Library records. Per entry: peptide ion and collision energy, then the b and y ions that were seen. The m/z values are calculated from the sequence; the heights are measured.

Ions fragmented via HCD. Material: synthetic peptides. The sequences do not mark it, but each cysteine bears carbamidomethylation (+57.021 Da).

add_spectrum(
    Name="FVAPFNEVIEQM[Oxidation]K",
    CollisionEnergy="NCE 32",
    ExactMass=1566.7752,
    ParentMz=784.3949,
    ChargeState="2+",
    ions=[(147.113, 0.05, "y1"), (247.144, 1.00, "b2"), (294.148, 0.14, "y2"), (318.181, 0.16, "b3"), (415.234, 0.01, "b4"), (422.207, 0.11, "y3"), (551.249, 0.32, "y4"), (577.282, 0.02, "y9^2+"), (625.808, 0.52, "y10^2+"), (661.326, 0.19, "y11^2+"), (664.333, 0.35, "y5"), (763.402, 0.21, "y6"), (892.444, 0.12, "y7"), (1006.487, 0.26, "y8"), (1153.556, 0.15, "y9"), (1250.609, 0.27, "y10"), (1321.646, 0.10, "y11")]
)

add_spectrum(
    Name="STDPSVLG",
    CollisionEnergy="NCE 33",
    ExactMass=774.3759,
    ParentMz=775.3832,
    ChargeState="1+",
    ions=[(189.087, 0.05, "b2"), (189.123, 0.14, "y2"), (288.192, 0.11, "y3"), (304.114, 0.63, "b3"), (375.224, 0.03, "y4"), (401.167, 0.23, "b4"), (472.277, 0.79, "y5"), (488.199, 0.40, "b5"), (587.267, 1.00, "b6"), (700.351, 0.33, "b7")]
)

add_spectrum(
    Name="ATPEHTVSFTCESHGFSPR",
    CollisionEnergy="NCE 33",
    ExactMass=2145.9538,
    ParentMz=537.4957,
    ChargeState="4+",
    ions=[(173.092, 0.64, "b2"), (175.119, 0.12, "y1"), (270.145, 0.04, "b3"), (272.172, 0.17, "y2"), (350.680, 0.33, "y6^2+"), (359.204, 0.23, "y3"), (393.173, 0.02, "y10^3+"), (394.196, 0.20, "y7^2+"), (458.717, 0.06, "y8^2+"), (485.735, 0.04, "b9^2+"), (506.272, 0.18, "y4"), (538.733, 0.39, "y9^2+"), (563.294, 1.00, "y5"), (583.599, 0.40, "y15^3+"), (589.256, 0.61, "y10^2+"), (626.613, 0.05, "y16^3+"), (658.288, 0.04, "b18^3+"), (658.964, 0.49, "y17^3+"), (662.791, 0.31, "y11^2+"), (692.646, 0.03, "y18^3+"), (700.353, 0.39, "y6"), (706.307, 0.75, "y12^2+"), (755.841, 0.29, "y13^2+"), (787.385, 0.40, "y7"), (806.365, 0.30, "y14^2+"), (874.894, 0.14, "y15^2+"), (916.427, 0.24, "y8"), (939.415, 0.03, "y16^2+"), (1076.458, 0.20, "y9"), (1177.505, 0.16, "y10"), (1411.606, 0.08, "y12")]
)

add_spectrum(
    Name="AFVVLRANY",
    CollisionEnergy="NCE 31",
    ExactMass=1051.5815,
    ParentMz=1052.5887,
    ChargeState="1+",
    ions=[(219.113, 0.32, "b2"), (318.181, 1.00, "b3"), (367.161, 0.08, "y3"), (417.250, 0.53, "b4"), (523.262, 0.15, "y4"), (530.334, 0.21, "b5"), (636.346, 0.08, "y5"), (686.435, 0.55, "b6"), (757.472, 0.13, "b7"), (871.515, 0.26, "b8")]
)